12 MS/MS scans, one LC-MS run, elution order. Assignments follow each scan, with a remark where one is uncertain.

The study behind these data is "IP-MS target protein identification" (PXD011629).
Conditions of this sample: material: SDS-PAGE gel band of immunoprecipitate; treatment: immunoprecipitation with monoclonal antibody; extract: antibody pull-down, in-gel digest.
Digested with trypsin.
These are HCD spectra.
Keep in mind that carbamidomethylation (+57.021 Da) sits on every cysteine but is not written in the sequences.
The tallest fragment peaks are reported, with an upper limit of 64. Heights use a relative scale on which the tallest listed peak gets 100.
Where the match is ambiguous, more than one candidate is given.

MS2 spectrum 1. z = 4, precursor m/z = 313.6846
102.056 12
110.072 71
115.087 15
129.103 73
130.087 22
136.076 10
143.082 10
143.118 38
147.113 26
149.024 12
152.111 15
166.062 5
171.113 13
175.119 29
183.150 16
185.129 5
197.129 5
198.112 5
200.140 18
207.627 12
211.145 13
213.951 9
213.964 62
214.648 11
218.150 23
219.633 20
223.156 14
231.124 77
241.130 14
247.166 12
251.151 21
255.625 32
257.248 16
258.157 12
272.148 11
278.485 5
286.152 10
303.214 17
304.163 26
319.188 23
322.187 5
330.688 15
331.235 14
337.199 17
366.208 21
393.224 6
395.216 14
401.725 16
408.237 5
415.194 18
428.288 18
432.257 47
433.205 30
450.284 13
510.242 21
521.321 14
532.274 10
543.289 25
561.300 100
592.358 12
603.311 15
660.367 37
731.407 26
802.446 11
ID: AKHLAAVEERK
Match probability: 0.99
Modified residues: none
Elemental formula: C54H94N18O16
Theoretical neutral mass: 1250.7095 Da
Ion assignments:
ion	m/z
y1+	147.113
y2+	303.214
y2++	152.111
y3+	432.257
y4+	561.300
y5+	660.367
y5++	330.688
y6+	731.407
y6++	366.208
y7+	802.446
y7++	401.725
b2+	200.140
b3+	337.199
b4+	450.284
b5+	521.321
b6+	592.358
y1-H2O+	129.103
y1-NH3+	130.087
y3-H2O++	207.627
y4-H2O+	543.289
y4-H2O++	272.148
b3-H2O+	319.188
int. AA-CO	115.087
int. AA	143.082
int. AV-CO	143.118
int. AV	171.113
int. LA	185.129
int. HL-CO	223.156
int. HL	251.151
int. ER-CO	258.157
int. ER	286.152
int. HLA	322.187
int. HLAA	393.224
int. EER	415.194
imm. E	102.056
imm. H	110.072

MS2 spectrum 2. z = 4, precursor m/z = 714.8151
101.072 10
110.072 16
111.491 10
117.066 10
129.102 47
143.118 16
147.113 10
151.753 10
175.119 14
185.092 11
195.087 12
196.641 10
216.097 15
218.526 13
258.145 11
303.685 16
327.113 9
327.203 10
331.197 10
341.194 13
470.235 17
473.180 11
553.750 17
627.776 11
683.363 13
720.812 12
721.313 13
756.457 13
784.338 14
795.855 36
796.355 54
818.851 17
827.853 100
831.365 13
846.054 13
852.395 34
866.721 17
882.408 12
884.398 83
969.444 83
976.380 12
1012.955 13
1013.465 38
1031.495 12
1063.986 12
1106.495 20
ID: GSNPSCQTSGLLSQWM[Oxidation]HSTSSHEGHK
Match probability: 0.90
Modified residues: oxidation on M16
Elemental formula: C116H178N38O43S2
Theoretical neutral mass: 2855.2351 Da
Ion assignments:
ion	m/z
y1+	147.113
y3+	341.194
y4+	470.235
y8+	882.408
y9+	969.444
y10+	1106.495
y10++	553.750
y13++	784.338
y14++	827.853
y15++	884.398
y18++	1012.955
y23+++	866.721
b10+	976.380
y1-H2O+	129.102
y14-CH4SO++	795.855
y14-H2O++	818.851
y15-CH4SO++	852.395
a2+	117.066
int. PS	185.092
int. GH	195.087
int. SQ	216.097
int. SGL	258.145
int. PSCQ	473.180
imm. Q	101.072
imm. H	110.072
y14-CH4SO++ M+1	796.355

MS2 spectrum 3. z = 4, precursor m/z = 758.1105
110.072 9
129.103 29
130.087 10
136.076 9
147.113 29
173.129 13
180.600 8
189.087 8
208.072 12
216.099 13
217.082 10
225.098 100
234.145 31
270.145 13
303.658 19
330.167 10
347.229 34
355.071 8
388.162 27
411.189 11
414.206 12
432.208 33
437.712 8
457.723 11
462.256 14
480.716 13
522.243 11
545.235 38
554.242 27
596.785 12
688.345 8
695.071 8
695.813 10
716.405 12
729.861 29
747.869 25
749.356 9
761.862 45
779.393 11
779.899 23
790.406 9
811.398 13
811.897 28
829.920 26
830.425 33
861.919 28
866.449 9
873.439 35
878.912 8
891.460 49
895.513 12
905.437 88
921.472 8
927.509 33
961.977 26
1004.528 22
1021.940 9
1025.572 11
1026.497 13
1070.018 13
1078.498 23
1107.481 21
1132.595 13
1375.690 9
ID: SHYKDM[Oxidation]LSELSTVM[Oxidation]NEQITGRDDLSK
Match probability: 0.99
Modified residues: oxidation on M6 and oxidation on M14
Elemental formula: C125H205N35O48S2
Theoretical neutral mass: 3028.4118 Da
Ion assignments:
ion	m/z
y1+	147.113
y2+	234.145
y3+	347.229
y4+	462.256
y7+	790.406
y8+	891.460
y9+	1004.528
y10+	1132.595
y12+	1375.690
y12++	688.345
y13++	761.862
y14++	811.398
y15++	861.919
y16++	905.437
y17++	961.977
y18++	1026.497
y19++	1070.018
b2+	225.098
b3+	388.162
b9+	1107.481
b9++	554.242
y1-H2O+	129.103
y1-NH3+	130.087
y8-H2O+	873.439
y13-CH4SO++	729.861
y14-CH4SO++	779.393
y15-CH4SO++	829.920
b8-H2O++	480.716
b9-H2O++	545.235
b12-H2O++	695.813
int. ST	189.087
int. SE	217.082
int. LSE	330.167
imm. H	110.072
imm. Y	136.076
y15-CH4SO++ M+1	830.425

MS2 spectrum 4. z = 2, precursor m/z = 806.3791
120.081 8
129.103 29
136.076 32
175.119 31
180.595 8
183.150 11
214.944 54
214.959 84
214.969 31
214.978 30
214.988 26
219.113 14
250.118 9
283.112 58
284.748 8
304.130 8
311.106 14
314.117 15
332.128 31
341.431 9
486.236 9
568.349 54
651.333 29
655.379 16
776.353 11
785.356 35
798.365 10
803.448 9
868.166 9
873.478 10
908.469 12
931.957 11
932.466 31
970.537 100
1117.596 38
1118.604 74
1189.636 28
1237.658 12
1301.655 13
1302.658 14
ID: M[Oxidation]YPSM[Oxidation]PAFSPGPGIK
Match probability: 0.90
Modified residues: oxidation on M1 and oxidation on M5
Elemental formula: C73H110N16O21S2
Theoretical neutral mass: 1610.7473 Da
Ion assignments:
ion	m/z
y6+	568.349
y7+	655.379
y9+	873.478
y10+	970.537
y13+	1301.655
y13++	651.333
b2+	311.106
y1-H2O+	129.103
y13-CH4SO+	1237.658
a2+	283.112
int. PSM[Oxidation]-H2O	314.117
int. PSM[Oxidation]	332.128
imm. F	120.081
imm. Y	136.076
y13+ M+1	1302.658

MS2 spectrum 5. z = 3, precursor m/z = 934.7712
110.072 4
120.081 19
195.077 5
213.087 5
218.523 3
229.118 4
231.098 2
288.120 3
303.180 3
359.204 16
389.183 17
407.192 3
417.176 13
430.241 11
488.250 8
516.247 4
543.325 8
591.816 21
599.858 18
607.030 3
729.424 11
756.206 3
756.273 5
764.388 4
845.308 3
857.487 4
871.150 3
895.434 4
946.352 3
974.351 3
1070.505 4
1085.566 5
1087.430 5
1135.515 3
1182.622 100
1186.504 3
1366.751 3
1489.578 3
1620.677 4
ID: ETGFVESAESDHM[Oxidation]AIPGGNQSVLAPSR
Match probability: 0.90
Modified residues: oxidation on M13
Elemental formula: C117H184N34O44S
Theoretical neutral mass: 2801.2926 Da
Ion assignments:
ion	m/z
y3+	359.204
y4+	430.241
y5+	543.325
y7+	729.424
y8+	857.487
y11+	1085.566
y12+	1182.622
y12++	591.816
y14+	1366.751
y21++	1070.505
b2+	231.098
b3+	288.120
b15+	1620.677
b2-H2O+	213.087
b4-H2O+	417.176
b5-H2O+	516.247
b14-H2O+	1489.578
int. VE	229.118
imm. H	110.072
imm. F	120.081

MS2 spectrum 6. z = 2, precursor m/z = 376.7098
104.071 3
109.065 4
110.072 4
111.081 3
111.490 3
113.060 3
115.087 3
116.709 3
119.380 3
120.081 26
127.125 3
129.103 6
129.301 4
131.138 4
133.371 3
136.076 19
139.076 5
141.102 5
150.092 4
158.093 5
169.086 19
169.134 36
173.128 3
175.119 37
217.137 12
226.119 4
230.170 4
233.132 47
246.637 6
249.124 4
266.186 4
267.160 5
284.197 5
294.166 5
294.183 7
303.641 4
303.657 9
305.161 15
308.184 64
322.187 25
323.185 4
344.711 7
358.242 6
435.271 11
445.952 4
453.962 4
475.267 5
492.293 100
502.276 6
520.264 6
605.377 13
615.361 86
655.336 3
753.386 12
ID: no peptide assigned

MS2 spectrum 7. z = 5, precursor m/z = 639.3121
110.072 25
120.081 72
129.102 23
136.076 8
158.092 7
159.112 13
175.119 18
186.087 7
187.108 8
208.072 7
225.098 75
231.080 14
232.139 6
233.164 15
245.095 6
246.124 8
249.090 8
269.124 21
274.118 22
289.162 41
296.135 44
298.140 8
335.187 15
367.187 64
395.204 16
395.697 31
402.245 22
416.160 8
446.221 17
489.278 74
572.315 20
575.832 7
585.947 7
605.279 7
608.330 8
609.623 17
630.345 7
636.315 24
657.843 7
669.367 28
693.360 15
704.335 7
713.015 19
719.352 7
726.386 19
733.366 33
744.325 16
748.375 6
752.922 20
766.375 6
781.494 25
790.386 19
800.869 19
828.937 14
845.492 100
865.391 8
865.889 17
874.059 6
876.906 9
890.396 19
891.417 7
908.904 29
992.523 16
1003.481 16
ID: SHAVGTAGDM[Oxidation]HTLLPGHGALASGFTGPM[Oxidation]SLGGR
Match probability: 0.90
Modified residues: oxidation on M10 and oxidation on M28
Elemental formula: C135H214N42O44S2
Theoretical neutral mass: 3191.5241 Da
Ion assignments:
ion	m/z
y1+	175.119
y2+	232.139
y3+	289.162
y4+	402.245
y5+	489.278
y6+	636.315
y7+	733.366
y7++	367.187
y8+	790.386
y8++	395.697
y9++	446.221
b2+	225.098
b3+	296.135
b4+	395.204
b14++	704.335
b18+++	585.947
b19+++	609.623
y1-NH3+	158.092
y6-CH4SO+	572.315
y7-CH4SO+	669.367
y7-CH4SO++	335.187
y8-CH4SO+	726.386
int. PM[Oxidation]	245.095
imm. H	110.072
imm. F	120.081

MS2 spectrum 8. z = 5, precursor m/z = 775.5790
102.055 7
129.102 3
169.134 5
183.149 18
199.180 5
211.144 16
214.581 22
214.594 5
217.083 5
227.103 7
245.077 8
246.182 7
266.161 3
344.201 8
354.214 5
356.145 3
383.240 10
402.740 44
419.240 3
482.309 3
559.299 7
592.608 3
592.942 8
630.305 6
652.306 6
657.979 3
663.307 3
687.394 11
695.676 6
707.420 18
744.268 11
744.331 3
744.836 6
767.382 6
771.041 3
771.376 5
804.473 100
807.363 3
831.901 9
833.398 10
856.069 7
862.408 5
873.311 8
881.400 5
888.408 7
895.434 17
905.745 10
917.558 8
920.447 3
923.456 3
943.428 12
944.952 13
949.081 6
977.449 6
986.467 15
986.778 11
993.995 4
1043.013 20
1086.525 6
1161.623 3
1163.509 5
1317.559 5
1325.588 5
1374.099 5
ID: LPLGGWAEDGQSASRHPEPVPEEGSEDELPPQVHKV
Match probability: 0.90
Modified residues: none
Elemental formula: C169H257N47O58
Theoretical neutral mass: 3872.8606 Da
Ion assignments:
ion	m/z
y2+	246.182
y3+	383.240
y4+	482.309
y6+	707.420
y6++	354.214
y7+	804.473
y7++	402.740
y8+	917.558
y10+	1161.623
y16++	895.434
b2+	211.144
b16++	831.901
b18++	944.952
b18+++	630.305
b20++	1043.013
b20+++	695.676
b22+++	771.041
b27+++	943.428
a2+	183.149
int. SE	217.083
int. PE	227.103
int. ED	245.077
int. HK	266.161
int. PEE	356.145
int. PPQVH	559.299
int. PPQVHK	687.394
imm. E	102.055
b22+++ M+1	771.376

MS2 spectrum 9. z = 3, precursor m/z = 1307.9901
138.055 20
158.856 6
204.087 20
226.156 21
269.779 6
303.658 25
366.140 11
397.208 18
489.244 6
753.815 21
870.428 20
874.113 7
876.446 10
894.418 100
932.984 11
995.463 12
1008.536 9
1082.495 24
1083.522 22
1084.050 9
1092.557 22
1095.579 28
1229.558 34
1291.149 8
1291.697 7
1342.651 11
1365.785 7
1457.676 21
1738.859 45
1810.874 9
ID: KPHTSLTTAASPVSTSAGGIM[Oxidation]TAPAIDIFSTPSSSNSTSK
Match probability: 0.90
Modified residues: oxidation on M21
Elemental formula: C166H273N45O62S
Theoretical neutral mass: 3920.9313 Da
Ion assignments:
ion	m/z
y9+	894.418
y10+	995.463
y11+	1082.495
y12+	1229.558
y13+	1342.651
y14+	1457.676
y17+	1738.859
b2+	226.156
b10+	1008.536
b11+	1095.579
b13+	1291.697
b19++	876.446
b20++	932.984
b23++	1092.557
b23-NH3++	1084.050
int. PAID	397.208

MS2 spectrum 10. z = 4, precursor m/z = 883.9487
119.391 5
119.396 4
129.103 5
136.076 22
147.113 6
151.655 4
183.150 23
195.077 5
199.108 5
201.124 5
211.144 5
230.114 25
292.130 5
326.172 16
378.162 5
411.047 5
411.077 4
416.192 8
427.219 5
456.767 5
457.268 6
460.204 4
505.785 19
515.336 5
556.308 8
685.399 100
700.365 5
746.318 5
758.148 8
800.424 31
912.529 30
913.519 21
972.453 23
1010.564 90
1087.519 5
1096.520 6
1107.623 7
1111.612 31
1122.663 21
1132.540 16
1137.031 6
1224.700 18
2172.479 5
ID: AQAAGTADATDEAPLLLASSAAGSTPSPPGSAPRRNR
Match probability: 0.60
Alternatives: something else, 0.40
Ion assignments:
ion	m/z
y4+++	201.124
y8+	913.519
y9+	1010.564
y9++	505.785
y10+	1107.623
int. AGT	230.114

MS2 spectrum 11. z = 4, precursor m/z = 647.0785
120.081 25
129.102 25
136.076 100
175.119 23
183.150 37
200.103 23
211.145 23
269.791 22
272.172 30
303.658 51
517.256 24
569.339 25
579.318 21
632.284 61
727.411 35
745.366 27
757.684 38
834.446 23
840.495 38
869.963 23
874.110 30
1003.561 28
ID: KQAQIASLYM[Oxidation]PLYGM[Oxidation]LLDNMPR
Match probability: 0.90
Modified residues: oxidation on M10 and oxidation on M15
Elemental formula: C114H185N29O33S3
Theoretical neutral mass: 2584.2852 Da
Ion assignments:
ion	m/z
y1+	175.119
y2+	272.172
y4+	517.256
y5+	632.284
y6+	745.366
b5+	569.339
b7+	727.411
b8+	840.495
b9+	1003.561
int. PL-CO	183.150
int. QA	200.103
int. PL	211.145
imm. Y	136.076

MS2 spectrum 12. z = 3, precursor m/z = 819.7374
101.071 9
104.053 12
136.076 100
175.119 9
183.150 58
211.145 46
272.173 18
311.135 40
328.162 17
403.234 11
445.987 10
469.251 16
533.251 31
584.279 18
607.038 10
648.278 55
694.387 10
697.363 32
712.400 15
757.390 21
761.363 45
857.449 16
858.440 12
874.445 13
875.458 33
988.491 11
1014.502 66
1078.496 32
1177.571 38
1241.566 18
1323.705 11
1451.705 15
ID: QAQIASLYMPLYGM[Oxidation]LLDNM[Oxidation]PR
Match probability: 0.99
Modified residues: oxidation on M14 and oxidation on M19
Elemental formula: C108H173N27O32S3
Theoretical neutral mass: 2456.1902 Da
Ion assignments:
ion	m/z
y1+	175.119
y2+	272.173
y4+	533.251
y5+	648.278
y6+	761.363
y7+	874.445
y9+	1078.496
y10+	1241.566
y12+	1451.705
b3+	328.162
b7+	712.400
b8+	875.458
y4-CH4SO+	469.251
y5-CH4SO+	584.279
y6-CH4SO+	697.363
y9-CH4SO+	1014.502
y10-CH4SO+	1177.571
b3-NH3+	311.135
b7-H2O+	694.387
b8-H2O+	857.449
b8-NH3+	858.440
b9-H2O+	988.491
a1+	101.071
int. PL-CO	183.150
int. PL	211.145
imm. M	104.053
imm. Y	136.076